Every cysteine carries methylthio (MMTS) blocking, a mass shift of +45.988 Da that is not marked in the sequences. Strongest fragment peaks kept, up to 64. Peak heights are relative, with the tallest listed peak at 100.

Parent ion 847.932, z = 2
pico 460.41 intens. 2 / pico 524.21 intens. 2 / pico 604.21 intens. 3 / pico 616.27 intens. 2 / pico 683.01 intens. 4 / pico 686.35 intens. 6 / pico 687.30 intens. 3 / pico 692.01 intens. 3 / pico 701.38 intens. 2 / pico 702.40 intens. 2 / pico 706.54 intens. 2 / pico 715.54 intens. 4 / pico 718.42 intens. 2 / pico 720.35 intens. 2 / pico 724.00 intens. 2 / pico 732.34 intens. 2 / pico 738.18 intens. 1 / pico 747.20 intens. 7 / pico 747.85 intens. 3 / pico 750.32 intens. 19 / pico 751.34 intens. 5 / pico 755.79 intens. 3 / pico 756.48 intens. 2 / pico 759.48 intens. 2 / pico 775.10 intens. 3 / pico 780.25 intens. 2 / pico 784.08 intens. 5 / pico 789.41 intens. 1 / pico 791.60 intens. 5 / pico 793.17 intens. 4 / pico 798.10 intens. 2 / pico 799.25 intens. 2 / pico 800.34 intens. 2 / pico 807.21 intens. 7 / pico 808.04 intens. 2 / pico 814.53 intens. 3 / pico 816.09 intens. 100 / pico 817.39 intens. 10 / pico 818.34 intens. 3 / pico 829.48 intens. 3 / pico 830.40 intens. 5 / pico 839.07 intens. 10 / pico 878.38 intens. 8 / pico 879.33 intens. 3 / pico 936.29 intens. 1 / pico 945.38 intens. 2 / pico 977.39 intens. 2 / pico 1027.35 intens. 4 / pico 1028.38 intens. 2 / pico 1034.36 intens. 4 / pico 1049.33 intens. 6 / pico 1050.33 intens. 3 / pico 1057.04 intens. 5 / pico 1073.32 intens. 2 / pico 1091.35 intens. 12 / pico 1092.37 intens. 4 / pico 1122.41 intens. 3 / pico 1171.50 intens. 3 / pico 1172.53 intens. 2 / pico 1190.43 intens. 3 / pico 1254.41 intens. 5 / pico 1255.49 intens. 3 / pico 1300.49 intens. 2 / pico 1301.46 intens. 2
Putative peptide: IAQQYGGVKPEEM[+15.9949]TK (90%)
PTMs: oxidation on M13
Formula: C73H119N19O25S
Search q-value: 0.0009
Organism: Bemisia tabaci
Order not fixed by the main ion series: I1-A2, G7-V8, P10-E11, M13-K15
Matched peaks: 524.21: y4; 604.21: b5; 732.34: y6-18; 750.32: y6; 751.34: y6 iso1; 755.79: y13^2; 799.25: b8-18; 800.34: b8-17; 817.39: b8; 818.34: b8 iso1; 839.07: precursor-18^2; 878.38: y7; 879.33: y7 iso1; 1034.36: y9; 1091.35: y10; 1092.37: y10 iso1; 1171.50: b11; 1172.53: b11 iso1; 1254.41: y11; 1255.49: y11 iso1; 1300.49: b12; 1301.46: b12 iso1

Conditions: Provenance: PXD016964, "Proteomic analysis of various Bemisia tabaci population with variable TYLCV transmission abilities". Sampled organism(s): Bemisia tabaci. The peptides result from digestion with trypsin. Instrument | LTQ Orbitrap Velos. Fragment tolerance: 0.5 m/z.